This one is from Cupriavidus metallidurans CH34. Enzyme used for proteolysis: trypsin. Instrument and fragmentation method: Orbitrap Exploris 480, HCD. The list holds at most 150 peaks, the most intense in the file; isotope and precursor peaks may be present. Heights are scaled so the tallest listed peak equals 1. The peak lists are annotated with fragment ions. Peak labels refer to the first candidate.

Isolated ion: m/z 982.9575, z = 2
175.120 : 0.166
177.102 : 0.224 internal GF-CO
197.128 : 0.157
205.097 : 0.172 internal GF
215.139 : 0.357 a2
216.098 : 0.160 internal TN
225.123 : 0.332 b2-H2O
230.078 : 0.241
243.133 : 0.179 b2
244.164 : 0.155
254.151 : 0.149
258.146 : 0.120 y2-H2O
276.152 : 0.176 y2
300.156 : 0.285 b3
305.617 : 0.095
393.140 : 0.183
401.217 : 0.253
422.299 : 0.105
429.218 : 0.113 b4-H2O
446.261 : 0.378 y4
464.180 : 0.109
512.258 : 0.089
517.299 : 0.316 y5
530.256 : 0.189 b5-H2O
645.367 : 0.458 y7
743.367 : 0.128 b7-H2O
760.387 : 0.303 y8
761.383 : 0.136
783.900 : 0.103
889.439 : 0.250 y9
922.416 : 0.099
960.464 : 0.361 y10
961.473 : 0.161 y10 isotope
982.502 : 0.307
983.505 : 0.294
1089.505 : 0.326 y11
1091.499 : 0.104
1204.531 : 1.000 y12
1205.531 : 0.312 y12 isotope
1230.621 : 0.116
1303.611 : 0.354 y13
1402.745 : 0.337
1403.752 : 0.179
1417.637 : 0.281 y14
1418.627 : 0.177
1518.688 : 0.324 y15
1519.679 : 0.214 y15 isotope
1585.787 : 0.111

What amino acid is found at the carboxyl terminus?
Lysine, symbol K.

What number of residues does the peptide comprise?
Residue count: 19.

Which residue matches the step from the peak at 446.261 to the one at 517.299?
Taking the difference yields 71.038, in agreement with alanine (A), residue mass 71.037.

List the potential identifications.
ELGFTNVDEAEDGAAGLEK 99%

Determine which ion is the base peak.
m/z 1204.531 = y12; the last 12 residues (DEAEDGAAGLEK), charge 1+.

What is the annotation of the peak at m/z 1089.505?
Ion: y11. m/z: 1089.505. Corresponds to the last 11 residues (EAEDGAAGLEK), charge 1+.

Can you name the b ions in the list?
b2 and b3.

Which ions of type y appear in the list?
y2, y4, y5, y7, y8, y9, y10, y11, y12, y13, y14 and y15.